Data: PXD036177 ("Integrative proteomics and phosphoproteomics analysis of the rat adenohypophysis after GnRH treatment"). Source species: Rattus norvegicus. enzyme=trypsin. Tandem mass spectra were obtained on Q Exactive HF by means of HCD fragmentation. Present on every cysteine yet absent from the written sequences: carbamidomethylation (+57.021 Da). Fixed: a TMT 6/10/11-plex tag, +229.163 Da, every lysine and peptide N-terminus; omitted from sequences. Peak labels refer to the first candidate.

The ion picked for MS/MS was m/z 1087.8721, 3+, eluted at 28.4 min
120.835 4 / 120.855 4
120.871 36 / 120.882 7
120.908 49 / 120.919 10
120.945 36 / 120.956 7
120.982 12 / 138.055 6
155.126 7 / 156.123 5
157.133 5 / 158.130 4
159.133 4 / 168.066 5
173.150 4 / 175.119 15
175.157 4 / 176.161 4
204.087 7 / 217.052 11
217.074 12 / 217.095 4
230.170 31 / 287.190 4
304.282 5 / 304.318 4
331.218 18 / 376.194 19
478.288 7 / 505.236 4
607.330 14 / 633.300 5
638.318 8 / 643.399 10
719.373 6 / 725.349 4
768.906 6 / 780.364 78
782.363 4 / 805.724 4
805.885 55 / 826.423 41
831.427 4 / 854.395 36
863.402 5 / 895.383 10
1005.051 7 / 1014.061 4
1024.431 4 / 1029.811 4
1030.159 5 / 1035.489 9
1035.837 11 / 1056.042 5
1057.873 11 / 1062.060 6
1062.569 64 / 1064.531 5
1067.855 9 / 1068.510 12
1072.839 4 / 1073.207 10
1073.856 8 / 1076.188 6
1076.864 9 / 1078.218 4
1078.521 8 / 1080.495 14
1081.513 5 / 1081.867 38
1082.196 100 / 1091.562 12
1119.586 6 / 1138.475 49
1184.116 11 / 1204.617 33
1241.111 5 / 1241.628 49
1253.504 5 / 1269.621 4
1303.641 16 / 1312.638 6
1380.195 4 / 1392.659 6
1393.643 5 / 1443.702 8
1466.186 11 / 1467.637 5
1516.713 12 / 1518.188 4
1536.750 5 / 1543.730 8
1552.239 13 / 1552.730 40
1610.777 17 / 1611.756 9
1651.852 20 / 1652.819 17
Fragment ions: 175.119 = y1 +R, 376.194 = y3 +SN, 505.236 = y4 +E, 633.300 = y5 +Q, 780.364 = y6 +F, 895.383 = y7 +D, 1024.431 = y8 +E, 1138.475 = y9 +N, 1253.504 = y10 +D, 1610.777 = y11 +K, 805.885 = y11++, 863.402 = y12++ +D, 1091.562 = y14++ +KV, 1204.617 = y16++ +PE, 1312.638 = y18++ +SE, 1392.659 = y19++ +C, 1466.186 = y20++ +F, 331.218 = b1 +T, 478.288 = b2 +F, 638.318 = b3 +C, 725.349 = b4 +S, 854.395 = b5 +E, 1080.495 = b7 +PE, 719.373 = b8++ +K, 768.906 = b9++ +V, 1651.852 = b10 +D, 826.423 = b10++, 1005.051 = b11++ +K, 1062.569 = b12++ +D, 1119.586 = b13++ +N, 1184.116 = b14++ +E, 1241.628 = b15++ +D, 1443.702 = b18++ +FQE, 1303.641 = y18-H2O++, 1081.867 = precursor-H2O+++, 1082.196 = precursor-NH3+++, 230.170 = cleaved tag
Interpretation: TFCSEPEKVDKDNEDFQESNR (confidence 99%)
Mods: only the fixed ones
Mass error: +2.5 ppm
Intensity explained: 59%
Taxon: Rattus norvegicus
Precursor neutral mass: 3260.594 Da
Stretches of unproven order: P6-E7, S19-N20